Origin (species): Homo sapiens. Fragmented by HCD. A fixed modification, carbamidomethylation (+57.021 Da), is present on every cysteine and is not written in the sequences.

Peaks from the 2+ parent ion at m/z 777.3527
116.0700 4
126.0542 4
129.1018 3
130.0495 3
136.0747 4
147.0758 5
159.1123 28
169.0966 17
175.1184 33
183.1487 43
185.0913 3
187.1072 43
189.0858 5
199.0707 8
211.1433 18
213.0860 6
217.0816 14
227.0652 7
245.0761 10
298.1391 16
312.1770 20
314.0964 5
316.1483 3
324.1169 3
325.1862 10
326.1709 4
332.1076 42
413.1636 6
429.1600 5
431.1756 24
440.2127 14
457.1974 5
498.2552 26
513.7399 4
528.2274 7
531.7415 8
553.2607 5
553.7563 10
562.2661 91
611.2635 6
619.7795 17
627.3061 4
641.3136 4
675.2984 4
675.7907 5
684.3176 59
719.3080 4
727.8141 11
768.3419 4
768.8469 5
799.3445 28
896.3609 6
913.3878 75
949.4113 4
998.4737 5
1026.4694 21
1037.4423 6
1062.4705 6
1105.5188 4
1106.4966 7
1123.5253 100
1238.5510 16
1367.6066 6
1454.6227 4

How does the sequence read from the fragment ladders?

Charge 2+ and m/z 777.3527 put the neutral mass of the precursor at 1552.691 Da.

Series: y; read from: C-terminus; start: water plus a proton (19.018):
y1 175.1184: +156.1006 = R
y2 312.1770: +137.0586 = H
y3 498.2552: +186.0782 = W
y ion 684.3176: +186.0624 = possibly W, or A + D, or E + G
y ion 799.3445: +115.0269 = D
y ion 913.3878: +114.0433 = N
y ion 1026.4694: +113.0816 = L/I
y ion 1123.5253: +97.0559 = P
y ion 1238.5510: +115.0257 = D
y ion 1454.6227: +216.0717 = possibly D + T, or E + S
MH+ minus the last y ion: 99.08 = V

b-ion series, N-terminus onward, starting at 1.007 (a proton):
b2 187.1072: +186.0999 = possibly S + V
b3 316.1483: +129.0411 = E
b4 431.1756: +115.0273 = D
b5 528.2274: +97.0518 = P
b6 641.3136: +113.0862 = L/I

From b 187.1072, y 1454.6227 and the neutral mass: 87.02 = S

These steps get as far as VSEDPLND[gap 186.0624]WHR, leaving the gaps open. Leu and Ile weigh the same, so both are written L.

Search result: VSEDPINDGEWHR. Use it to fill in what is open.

186.0624 Da is GE, whose residues add up to 186.064.
Peptide mass: 1552.691 Da (calculated).

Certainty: high
What each peak is: [(159.1123, "a2"), (169.0966, "b2-H2O"), (175.1184, "y1"), (183.1487, "internal-PI-CO"), (185.0913, "internal-DP-CO"), (187.1072, "b2"), (189.0858, "internal-SE-CO"), (199.0707, "internal-SE-H2O"), (211.1433, "internal-PI"), (213.0860, "internal-DP"), (217.0816, "internal-SE"), (227.0652, "internal-ED-H2O"), (245.0761, "internal-ED"), (298.1391, "b3-H2O"), (312.1770, "y2"), (314.0964, "internal-SED-H2O"), (316.1483, "b3"), (325.1862, "internal-PIN"), (326.1709, "internal-DPI"), (332.1076, "internal-SED"), (413.1636, "b4-H2O"), (429.1600, "internal-SEDP"), (431.1756, "b4"), (440.2127, "internal-DPIN"), (457.1974, "y7^2+"), (498.2552, "y3"), (513.7399, "y8^2+"), (528.2274, "b5"), (553.2607, "y9-H2O^2+"), (553.7563, "y9-NH3^2+"), (562.2661, "y9^2+"), (611.2635, "y10-NH3^2+"), (619.7795, "y10^2+"), (641.3136, "b6"), (675.2984, "y11-H2O^2+"), (675.7907, "y11-NH3^2+"), (684.3176, "y5"), (719.3080, "y12-NH3^2+"), (727.8141, "y12^2+"), (768.3419, "parent-H2O^2+"), (768.8469, "parent-H2O^2+ isotope"), (799.3445, "y6"), (896.3609, "y7-NH3"), (913.3878, "y7"), (1026.4694, "y8"), (1105.5188, "y9-H2O"), (1106.4966, "y9-NH3"), (1123.5253, "y9"), (1238.5510, "y10"), (1454.6227, "y12")]